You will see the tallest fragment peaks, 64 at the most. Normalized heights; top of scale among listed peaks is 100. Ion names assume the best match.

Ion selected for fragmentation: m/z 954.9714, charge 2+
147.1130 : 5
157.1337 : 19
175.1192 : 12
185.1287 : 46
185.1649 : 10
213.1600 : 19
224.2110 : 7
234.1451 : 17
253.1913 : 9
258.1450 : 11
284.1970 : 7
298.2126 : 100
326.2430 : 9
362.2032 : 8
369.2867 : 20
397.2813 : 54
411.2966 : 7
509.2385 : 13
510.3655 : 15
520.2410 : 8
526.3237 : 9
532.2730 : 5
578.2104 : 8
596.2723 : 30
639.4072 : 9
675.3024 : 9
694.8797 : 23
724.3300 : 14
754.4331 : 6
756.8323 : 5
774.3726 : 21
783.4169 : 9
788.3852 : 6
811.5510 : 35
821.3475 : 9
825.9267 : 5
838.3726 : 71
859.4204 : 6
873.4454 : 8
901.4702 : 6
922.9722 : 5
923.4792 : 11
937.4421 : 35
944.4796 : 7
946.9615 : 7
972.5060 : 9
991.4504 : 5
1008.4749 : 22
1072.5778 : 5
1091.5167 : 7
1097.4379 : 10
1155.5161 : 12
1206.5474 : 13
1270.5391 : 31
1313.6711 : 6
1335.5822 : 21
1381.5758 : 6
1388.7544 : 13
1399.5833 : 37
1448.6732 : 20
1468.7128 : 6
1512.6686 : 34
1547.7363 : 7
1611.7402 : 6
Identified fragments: 147.1130 y1 +K; 234.1451 y2 +S; 362.2032 y3 +Q; 509.2385 y4 +M[Oxidation]; 596.2723 y5 +S; 724.3300 y6 +Q; 838.3726 y7 +N; 937.4421 y8 +V; 1008.4749 y9 +A; 1155.5161 y10 +M[Oxidation]; 1270.5391 y11 +D; 1399.5833 y12 +E; 1512.6686 y13 +L; 756.8323 y13^2; 1611.7402 y14 +V; 185.1287 b2 +AI; 298.2126 b3 +L; 397.2813 b4 +V; 510.3655 b5 +L; 639.4072 b6 +E; 754.4331 b7 +D; 901.4702 b8 +M[Oxidation]; 972.5060 b9 +A; 1313.6711 b12 +VNQ; 1547.7363 b14 +SM[Oxidation]; 532.2730 y5-64; 774.3726 y7-64; 821.3475 y7-17; 873.4454 y8-64; 944.4796 y9-64; 991.4504 y9-17; 1091.5167 y10-64; 1206.5474 y11-64; 1335.5822 y12-64; 1381.5758 y12-18; 1448.6732 y13-64; 157.1337 a2; 369.2867 a4; 922.9722 precursor-64^2; 185.1649 LV-28 internal; 213.1600 LV internal; 326.2430 ILV internal; 923.4792 precursor-64^2 13C
Putative peptide: AILVLEDM[Oxidation]AVNQSM[Oxidation]QSK - confident
PTMs: oxidation on M8 and oxidation on M14; Formula: C79H137N21O29S2; Share of listed intensity explained: 79%; Protein: Transcription-associated protein 1 (Nipped-A, Q8I8U7); Species: Drosophila melanogaster; Measured neutral mass: 1907.928 Da

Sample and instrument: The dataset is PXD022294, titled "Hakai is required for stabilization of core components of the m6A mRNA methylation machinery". Organism: Drosophila melanogaster. Experimental condition: strain: S2R+; material: cells; genotype: control knockdown (lacZ dsRNA). Peptides were generated by digestion with trypsin. Fragment spectra were generated by HCD and measured on Q Exactive Plus.